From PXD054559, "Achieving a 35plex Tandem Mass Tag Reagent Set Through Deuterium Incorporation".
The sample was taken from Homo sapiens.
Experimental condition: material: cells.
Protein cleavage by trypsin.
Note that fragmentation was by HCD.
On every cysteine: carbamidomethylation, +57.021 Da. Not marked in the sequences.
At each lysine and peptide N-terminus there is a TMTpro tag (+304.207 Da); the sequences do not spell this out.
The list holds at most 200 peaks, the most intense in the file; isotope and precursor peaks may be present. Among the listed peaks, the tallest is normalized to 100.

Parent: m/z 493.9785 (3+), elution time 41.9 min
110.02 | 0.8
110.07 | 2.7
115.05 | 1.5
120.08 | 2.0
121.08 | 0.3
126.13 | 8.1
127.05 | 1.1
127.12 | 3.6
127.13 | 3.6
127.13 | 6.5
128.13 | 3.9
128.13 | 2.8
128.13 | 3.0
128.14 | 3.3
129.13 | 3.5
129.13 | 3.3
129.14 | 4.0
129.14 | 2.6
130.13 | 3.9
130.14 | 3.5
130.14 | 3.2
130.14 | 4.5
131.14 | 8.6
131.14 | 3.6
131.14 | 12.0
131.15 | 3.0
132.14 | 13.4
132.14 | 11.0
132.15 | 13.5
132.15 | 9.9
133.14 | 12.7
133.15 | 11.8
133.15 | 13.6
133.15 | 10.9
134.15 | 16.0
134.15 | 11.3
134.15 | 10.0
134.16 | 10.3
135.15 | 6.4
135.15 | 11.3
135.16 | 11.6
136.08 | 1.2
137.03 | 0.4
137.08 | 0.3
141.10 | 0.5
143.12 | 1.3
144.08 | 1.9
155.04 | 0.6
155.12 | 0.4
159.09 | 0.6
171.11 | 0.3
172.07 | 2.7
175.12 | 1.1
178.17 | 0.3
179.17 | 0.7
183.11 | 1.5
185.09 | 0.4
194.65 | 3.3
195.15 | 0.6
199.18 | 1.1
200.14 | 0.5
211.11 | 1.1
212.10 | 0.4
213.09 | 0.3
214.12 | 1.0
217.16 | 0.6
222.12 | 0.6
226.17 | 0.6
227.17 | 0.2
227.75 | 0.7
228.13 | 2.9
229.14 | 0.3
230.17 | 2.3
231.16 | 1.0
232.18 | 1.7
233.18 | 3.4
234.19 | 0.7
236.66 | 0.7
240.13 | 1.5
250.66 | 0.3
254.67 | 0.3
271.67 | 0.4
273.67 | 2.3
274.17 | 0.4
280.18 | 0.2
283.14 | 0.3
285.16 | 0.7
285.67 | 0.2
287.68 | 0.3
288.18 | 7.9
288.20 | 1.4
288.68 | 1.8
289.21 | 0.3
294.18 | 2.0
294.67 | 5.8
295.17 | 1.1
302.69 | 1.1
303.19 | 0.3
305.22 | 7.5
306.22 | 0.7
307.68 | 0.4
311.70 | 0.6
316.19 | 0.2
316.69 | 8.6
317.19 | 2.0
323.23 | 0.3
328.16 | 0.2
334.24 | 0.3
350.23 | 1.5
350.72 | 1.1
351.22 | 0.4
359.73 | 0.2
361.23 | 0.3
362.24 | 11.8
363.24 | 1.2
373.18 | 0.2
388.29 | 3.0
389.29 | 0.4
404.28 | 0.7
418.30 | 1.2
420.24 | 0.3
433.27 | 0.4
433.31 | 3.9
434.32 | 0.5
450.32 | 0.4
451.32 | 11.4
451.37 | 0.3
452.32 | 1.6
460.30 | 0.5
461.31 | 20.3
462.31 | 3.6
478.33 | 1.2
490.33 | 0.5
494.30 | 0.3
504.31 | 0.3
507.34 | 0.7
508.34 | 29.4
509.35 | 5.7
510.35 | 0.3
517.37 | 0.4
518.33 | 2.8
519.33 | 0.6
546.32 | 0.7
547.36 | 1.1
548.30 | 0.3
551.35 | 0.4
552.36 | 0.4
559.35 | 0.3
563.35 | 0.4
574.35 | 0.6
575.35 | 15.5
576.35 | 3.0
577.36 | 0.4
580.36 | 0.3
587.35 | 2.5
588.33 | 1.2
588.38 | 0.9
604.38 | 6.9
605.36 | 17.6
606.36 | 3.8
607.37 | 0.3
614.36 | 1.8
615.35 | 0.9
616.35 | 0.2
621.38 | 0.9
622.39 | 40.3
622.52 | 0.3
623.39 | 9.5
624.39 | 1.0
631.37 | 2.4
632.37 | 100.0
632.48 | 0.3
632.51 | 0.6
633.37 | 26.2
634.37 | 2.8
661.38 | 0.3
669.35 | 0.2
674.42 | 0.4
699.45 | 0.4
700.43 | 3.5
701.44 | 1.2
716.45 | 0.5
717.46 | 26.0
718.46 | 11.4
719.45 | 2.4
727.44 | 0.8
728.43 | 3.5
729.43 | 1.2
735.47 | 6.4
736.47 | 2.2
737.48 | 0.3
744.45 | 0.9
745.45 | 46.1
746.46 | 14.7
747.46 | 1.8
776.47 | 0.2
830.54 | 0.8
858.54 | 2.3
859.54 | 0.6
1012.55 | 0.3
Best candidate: GVNGLINGK - 99%
Mods: only the fixed ones | Calculated monoisotopic mass: 1478.9066 Da | Matched intensity: 85% | Source protein: Palladin (PALLD, Q8WX93) | Residues: 618-626 | Organism: Homo sapiens | Measured neutral mass: 1478.914 Da | Order taken from the database: none
Peak identities:
- 126.13: tag reporter
- 127.12: tag reporter
- 127.13: tag reporter
- 127.13: tag reporter
- 128.13: tag reporter
- 128.13: tag reporter
- 128.13: tag reporter
- 128.14: tag reporter
- 129.13: tag reporter
- 129.13: tag reporter
- 129.14: tag reporter
- 129.14: tag reporter
- 130.13: tag reporter
- 130.14: tag reporter
- 130.14: tag reporter
- 130.14: tag reporter
- 131.14: tag reporter
- 131.14: tag reporter
- 131.14: tag reporter
- 131.15: tag reporter
- 132.14: tag reporter
- 132.14: tag reporter
- 132.15: tag reporter
- 132.15: tag reporter
- 133.14: tag reporter
- 133.15: tag reporter
- 133.15: tag reporter
- 133.15: tag reporter
- 134.15: tag reporter
- 134.15: tag reporter
- 134.15: tag reporter
- 134.16: tag reporter
- 135.15: tag reporter
- 135.15: tag reporter
- 135.16: tag reporter
- 143.12: int GL-CO
- 144.08: int NG-CO
- 171.11: int GL
- 172.07: int NG
- 199.18: int LI-CO
- 200.14: int IN-CO
- 214.12: int VN
- 226.17: y1++
- 227.17: int LI
- 228.13: int IN
- 229.14: int IN 13C
- 254.67: y2++
- 285.16: int NGL
- 305.22: cleaved tag
- 306.22: cleaved tag 13C
- 311.70: y3++
- 334.24: a1+
- 359.73: y4-NH3++
- 362.24: b1+
- 363.24: b1+ 13C
- 433.31: a2+
- 434.32: a2+ 13C
- 451.32: y1+
- 452.32: y1+ 13C
- 461.31: b2+
- 462.31: b2+ 13C
- 490.33: y2-H2O+
- 508.34: y2+
- 509.35: y2+ 13C
- 510.35: y2+ 13C2
- 547.36: a3+
- 575.35: b3+
- 576.35: b3+ 13C
- 577.36: b3+ 13C2
- 604.38: y3-H2O+
- 605.36: y3-NH3+
- 606.36: y3-NH3+ 13C
- 607.37: y3-NH3+ 13C2
- 614.36: b4-H2O+
- 622.39: y3+
- 623.39: y3+ 13C
- 624.39: y3+ 13C2
- 632.37: b4+
- 633.37: b4+ 13C
- 634.37: b4+ 13C2
- 717.46: y4-H2O+
- 727.44: b5-H2O+
- 728.43: b5-NH3+
- 729.43: b5-NH3+ 13C
- 735.47: y4+
- 736.47: y4+ 13C
- 737.48: y4+ 13C2
- 745.45: b5+
- 746.46: b5+ 13C
- 747.46: b5+ 13C2
- 830.54: a6+
- 858.54: b6+
- 859.54: b6+ 13C